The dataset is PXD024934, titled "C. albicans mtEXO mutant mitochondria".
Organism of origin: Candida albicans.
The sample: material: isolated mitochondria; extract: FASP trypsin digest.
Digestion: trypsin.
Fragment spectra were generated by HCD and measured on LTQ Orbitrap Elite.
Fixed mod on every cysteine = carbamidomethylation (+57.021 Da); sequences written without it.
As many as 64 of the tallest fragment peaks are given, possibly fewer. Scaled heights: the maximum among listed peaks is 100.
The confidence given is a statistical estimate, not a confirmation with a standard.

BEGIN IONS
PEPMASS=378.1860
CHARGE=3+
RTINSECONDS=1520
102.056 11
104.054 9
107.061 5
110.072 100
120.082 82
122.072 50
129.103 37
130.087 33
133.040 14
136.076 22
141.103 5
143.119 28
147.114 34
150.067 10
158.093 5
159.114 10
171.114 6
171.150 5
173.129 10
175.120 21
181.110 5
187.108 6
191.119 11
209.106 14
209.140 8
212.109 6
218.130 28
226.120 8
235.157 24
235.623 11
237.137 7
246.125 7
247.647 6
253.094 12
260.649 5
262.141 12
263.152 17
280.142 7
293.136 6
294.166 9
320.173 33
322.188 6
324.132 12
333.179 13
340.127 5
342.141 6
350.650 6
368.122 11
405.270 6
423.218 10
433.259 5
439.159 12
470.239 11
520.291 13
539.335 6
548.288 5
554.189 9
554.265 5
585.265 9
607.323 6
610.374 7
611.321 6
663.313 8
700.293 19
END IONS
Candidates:
1. QKDFGSHADK: strong
Mods: none | Chemical formula: C48H73N15O17 | Monoisotopic mass: 1131.5309 Da | Precursor error: +4.7 ppm | Explained intensity: 38% | Cleavages seen: 4 of 9 | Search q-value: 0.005
Fragment assignments: 147.114 [y1], 262.141 [y2], 333.179 [y3], 470.239 [y4], 235.623 [y4++], 663.313 [b6], 129.103 [y1-H2O], 130.087 [y1-NH3], 324.132 [int(HAD)], 110.072 [immonium H], 120.082 [immonium F]